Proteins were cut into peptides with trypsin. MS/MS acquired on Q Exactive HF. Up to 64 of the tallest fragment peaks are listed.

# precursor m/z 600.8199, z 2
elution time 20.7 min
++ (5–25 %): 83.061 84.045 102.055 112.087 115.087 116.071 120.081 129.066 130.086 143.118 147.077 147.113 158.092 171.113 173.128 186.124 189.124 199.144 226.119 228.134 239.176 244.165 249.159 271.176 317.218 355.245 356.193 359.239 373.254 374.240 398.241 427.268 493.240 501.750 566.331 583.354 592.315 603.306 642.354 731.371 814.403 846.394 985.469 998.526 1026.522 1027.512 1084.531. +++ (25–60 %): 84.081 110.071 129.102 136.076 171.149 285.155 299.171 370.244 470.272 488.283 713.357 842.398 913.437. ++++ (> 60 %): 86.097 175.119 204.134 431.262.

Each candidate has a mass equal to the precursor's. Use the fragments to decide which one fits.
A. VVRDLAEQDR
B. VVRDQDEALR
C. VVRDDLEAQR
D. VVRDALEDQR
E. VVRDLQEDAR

Best fit: B
Compare the matched b and y ions: 9 for A, 14 for B, 8 for C, 8 for D and 9 for E.

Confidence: 0.99
Annotation: 175.119 = y1, 86.097 = Imm-L/I, 713.357 = b6, 488.283 = y4, 171.149 = a2, 913.437 = b8, 842.398 = b7, 470.272 = b4, 846.394 = y7, 359.239 = y3, 985.469 = y8-NH3, 998.526 = a9, 158.092 = y1-NH3, 112.087 = Imm-R-NH3, 271.176 = y2-NH3, 102.055 = Imm-E, 731.371 = y6, 1026.522 = b9, 84.045 = Imm-E-H2O, 199.144 = b2, 355.245 = b3, 814.403 = a7, 493.240 = y8-NH3++, 603.306 = y5, 1084.531 = y9-NH3, 501.750 = y8++